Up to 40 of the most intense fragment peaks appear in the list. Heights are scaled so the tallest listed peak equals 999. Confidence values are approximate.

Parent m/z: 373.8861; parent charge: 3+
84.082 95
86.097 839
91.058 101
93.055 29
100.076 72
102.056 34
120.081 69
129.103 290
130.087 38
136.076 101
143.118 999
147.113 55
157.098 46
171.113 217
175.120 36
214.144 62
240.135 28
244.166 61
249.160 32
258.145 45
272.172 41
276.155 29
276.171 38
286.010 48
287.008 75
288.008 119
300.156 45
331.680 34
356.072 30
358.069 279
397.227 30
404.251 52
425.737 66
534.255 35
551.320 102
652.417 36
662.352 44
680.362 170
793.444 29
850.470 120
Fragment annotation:
* 147.113 = y(1) +K
* 276.155 = y(2) +E
* 404.251 = y(3) +K
* 551.320 = y(4) +F
* 680.362 = y(5) +E
* 793.444 = y(6) +I
* 397.227 = y(6)²⁺
* 850.470 = y(7) +G
* 425.737 = y(7)²⁺
* 171.113 = b(2) +GL
* 129.103 = y(1)-H2O
* 130.087 = y(1)-NH3
* 258.145 = y(2)-H2O
* 662.352 = y(5)-H2O
* 331.680 = y(5)-H2O²⁺
* 143.118 = a(2)
* 157.098 = VG internal
* 276.171 = FK internal
* 300.156 = GIE internal
* 534.255 = EFKE internal
* 84.082 = imm(K-NH3)
* 86.097 = imm(L/I)
* 102.056 = imm(E)
* 120.081 = imm(F)
Suggested sequence: GLVGIEFKEK
Probability: 0.99
Other contenders: none close
Mods: none
Calculated mass: 1118.6336 Da
Precursor mass error: +2.6 ppm
Order not fixed by the main ion series: G1-L2

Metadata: Species listed for the study: Homo sapiens and Mus musculus. Recorded for this sample: material: cortex; genotype: wild type; treatment: immunoprecipitation with anti-CUL3; time: adult; extract: immunoprecipitate. Protein digestion was performed with trypsin. The fragmentation method was HCD, and the measurements were made on Q Exactive.